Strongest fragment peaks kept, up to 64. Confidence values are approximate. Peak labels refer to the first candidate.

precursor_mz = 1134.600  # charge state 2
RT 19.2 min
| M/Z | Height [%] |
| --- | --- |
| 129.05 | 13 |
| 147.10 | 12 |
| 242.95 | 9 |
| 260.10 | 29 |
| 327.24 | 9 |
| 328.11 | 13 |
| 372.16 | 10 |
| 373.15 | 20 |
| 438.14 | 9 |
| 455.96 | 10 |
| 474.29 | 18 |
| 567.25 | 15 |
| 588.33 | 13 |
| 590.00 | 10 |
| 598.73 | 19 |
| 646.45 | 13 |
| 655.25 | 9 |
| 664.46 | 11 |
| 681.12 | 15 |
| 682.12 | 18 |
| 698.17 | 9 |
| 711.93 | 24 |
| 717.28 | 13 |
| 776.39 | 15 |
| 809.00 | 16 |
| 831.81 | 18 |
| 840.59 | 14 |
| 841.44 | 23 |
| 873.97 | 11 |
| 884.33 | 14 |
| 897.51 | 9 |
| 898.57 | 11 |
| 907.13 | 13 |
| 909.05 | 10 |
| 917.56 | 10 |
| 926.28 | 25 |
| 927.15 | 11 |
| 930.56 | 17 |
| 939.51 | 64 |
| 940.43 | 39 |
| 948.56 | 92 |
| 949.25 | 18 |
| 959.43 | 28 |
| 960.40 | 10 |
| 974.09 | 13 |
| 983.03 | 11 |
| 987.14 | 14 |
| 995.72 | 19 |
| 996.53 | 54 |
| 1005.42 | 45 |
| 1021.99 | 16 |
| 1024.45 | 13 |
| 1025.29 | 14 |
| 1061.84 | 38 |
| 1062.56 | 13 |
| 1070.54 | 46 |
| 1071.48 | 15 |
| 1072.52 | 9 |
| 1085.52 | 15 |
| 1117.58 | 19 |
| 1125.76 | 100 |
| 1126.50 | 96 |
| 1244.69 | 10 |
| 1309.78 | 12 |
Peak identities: y1-H2O at 129.05, y1 at 147.10, y2 at 260.10, b3 or y3 at 373.15, y4 at 474.29, b5 at 567.25, y5 at 588.33, b11 2+ at 598.73, b6 at 681.12, b13 2+ at 711.93, y6 at 717.28, y17-H2O 2+ or b17-H2O 2+ at 939.51, y17 2+ or b17 2+ at 948.56, y8 at 959.43, y8 iso1 at 960.40, b18 2+ at 1005.42, y18 2+ at 1021.99, b9 at 1024.45, y19 2+ at 1070.54, y9 at 1072.52, parent-H2O 2+ at 1125.76, parent-NH3 2+ at 1126.50, y11 at 1244.69
Possible peptides:
1. KPFGHNQSQATILEENTILK (0.99)
PTMs: none | Formula: C100H162N28O32 | Calculated mass: 2267.1910 Da | Share of listed intensity explained: 53% | Cleavages seen: 13 of 19 | Stretches of unproven order: F3-H5, Q7-Q9, A10-T11, T17-I18

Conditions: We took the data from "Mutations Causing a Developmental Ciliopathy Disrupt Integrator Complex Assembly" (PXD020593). Species in the dataset: Drosophila melanogaster and Homo sapiens. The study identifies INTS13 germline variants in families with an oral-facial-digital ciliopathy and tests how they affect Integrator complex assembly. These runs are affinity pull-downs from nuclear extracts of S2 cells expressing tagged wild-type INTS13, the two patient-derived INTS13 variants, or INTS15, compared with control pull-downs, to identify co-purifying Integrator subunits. Experimental condition: strain: S2. Digest: trypsin. Note that the instrument was Orbitrap Fusion. Low-resolution MS/MS; allow 0.5 m/z on fragment masses.